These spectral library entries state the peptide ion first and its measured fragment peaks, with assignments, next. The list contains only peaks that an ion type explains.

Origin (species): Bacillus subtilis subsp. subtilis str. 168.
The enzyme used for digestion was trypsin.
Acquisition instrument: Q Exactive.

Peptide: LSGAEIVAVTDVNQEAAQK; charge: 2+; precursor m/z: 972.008
129.066;62 "int. GA"
147.113;97 "y1"
201.087;66 "int. AE"
216.098;104 "int. SGA"
240.134;97 "b3-H2O"
243.135;107 "int. EI"
258.108;142 "int. QE"
258.144;114 "b3"
275.171;60 "y2"
301.187;94 "a4"
329.181;121 "b4"
345.141;326 "int. SGAE"
346.209;162 "y3"
371.190;75 "int. GAEI"
417.247;204 "y4"
430.229;110 "a5"
440.213;217 "b5-H2O"
458.225;661 "b5"
543.312;144 "a6"
546.288;88 "y5"
553.298;105 "b6-H2O"
571.307;247 "b6"
670.382;144 "b7"
741.411;106 "b8"
788.397;145 "y7"
887.460;148 "y8"
1002.480;230 "y9"
1103.532;823 "y10"
1202.606;662 "y11"
1273.641;999 "y12"
1372.707;715 "y13"
1485.775;89 "y14"
Confidence: 99%

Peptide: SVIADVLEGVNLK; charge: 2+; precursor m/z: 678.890
129.102;327 "y1-H2O"
130.087;142 "y1-NH3"
147.113;211 "y1"
157.134;125 "int. IA-CO"
159.113;999 "a2"
185.129;141 "int. IA"
187.108;846 "b2"
213.161;76 "int. VI"
260.197;164 "y2"
300.156;345 "int. IAD"
300.192;295 "b3"
371.230;123 "b4"
374.241;228 "y3"
399.226;94 "int. VIAD"
530.333;261 "y5"
659.372;180 "y6"
772.458;385 "y7"
871.531;74 "y8"
986.546;389 "y9"
1057.589;560 "y10"
1170.673;232 "y11"
Confidence: 99%

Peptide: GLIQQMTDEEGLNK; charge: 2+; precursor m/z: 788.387
101.072;415 "imm(Q)"
129.103;446 "y1-H2O"
130.086;128 "y1-NH3"
143.118;667 "a2"
147.113;292 "y1"
171.113;572 "b2"
242.150;839 "int. IQ"
257.125;376 "int. QQ"
261.156;439 "y2"
284.198;497 "b3"
431.261;529 "y4"
689.344;170 "y6"
804.370;305 "y7"
905.416;947 "y8"
1036.459;999 "y9"
1147.492;517 "y10-NH3"
1164.523;428 "y10"
1275.539;383 "y11-NH3"
1292.558;168 "y11"
Confidence: 99%